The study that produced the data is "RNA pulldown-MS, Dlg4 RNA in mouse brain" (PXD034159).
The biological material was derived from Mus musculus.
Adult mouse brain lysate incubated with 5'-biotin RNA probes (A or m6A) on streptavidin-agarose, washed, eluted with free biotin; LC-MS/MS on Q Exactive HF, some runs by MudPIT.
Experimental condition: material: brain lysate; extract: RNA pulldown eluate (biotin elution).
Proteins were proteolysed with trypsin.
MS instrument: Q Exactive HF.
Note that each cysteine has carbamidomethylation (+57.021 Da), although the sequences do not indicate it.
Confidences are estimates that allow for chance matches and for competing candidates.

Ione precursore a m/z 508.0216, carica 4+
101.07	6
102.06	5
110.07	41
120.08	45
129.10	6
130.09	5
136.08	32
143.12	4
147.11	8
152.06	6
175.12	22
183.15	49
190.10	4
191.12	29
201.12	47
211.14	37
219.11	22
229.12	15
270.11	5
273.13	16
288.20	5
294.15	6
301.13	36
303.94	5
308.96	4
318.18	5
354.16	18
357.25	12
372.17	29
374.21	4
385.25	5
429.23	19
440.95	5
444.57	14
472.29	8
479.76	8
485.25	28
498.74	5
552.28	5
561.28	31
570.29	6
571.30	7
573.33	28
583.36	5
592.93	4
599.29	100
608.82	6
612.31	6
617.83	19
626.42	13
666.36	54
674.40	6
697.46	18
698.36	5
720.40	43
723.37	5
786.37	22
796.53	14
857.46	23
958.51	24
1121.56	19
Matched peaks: 175.12 = y1+, 288.20 = y2+, 385.25 = y3+, 472.29 = y4+, 573.33 = y5+, 720.40 = y6+, 857.46 = y7+, 429.23 = y7++, 958.51 = y8+, 479.76 = y8++, 1121.56 = y9+, 561.28 = y9++, 617.83 = y10++, 666.36 = y11++, 444.57 = y11+++, 301.13 = b2+, 372.17 = b3+, 485.25 = b4+, 599.29 = b5+, 698.36 = b6+, 552.28 = y9-H2O++, 608.82 = y10-H2O++, 354.16 = b3-H2O+, 273.13 = a2+, 571.30 = a5+, 183.15 = internal PL-CO, 211.14 = internal PL, 374.21 = internal PLY, 612.31 = internal PLYTH, 110.07 = imm. H, 120.08 = imm. F, 136.08 = imm. Y
Peptide: HYALNVPLYTHFTSPIR
How sure: almost certain, 99%
Could also be: none close
Mods: none
Chemical formula: C96H141N25O24
Precursor error: -0.4 ppm
Intensity explained: 73%
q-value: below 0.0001
From protein: DIS3-like exonuclease 2 (Dis3l2, Q8CI75)
Residues: 686-702
Taxon: Mus musculus
Order not shown by the fragments: H1-Y2
Probable co-eluting peptide: AFVAGVLPLK/2 at m/z 507.82, with 147.11 = y1+, 219.11 = b2+, 318.18 = b3+, 357.25 = y3+, 626.42 = y6+, 697.46 = y7+, 796.53 = y8+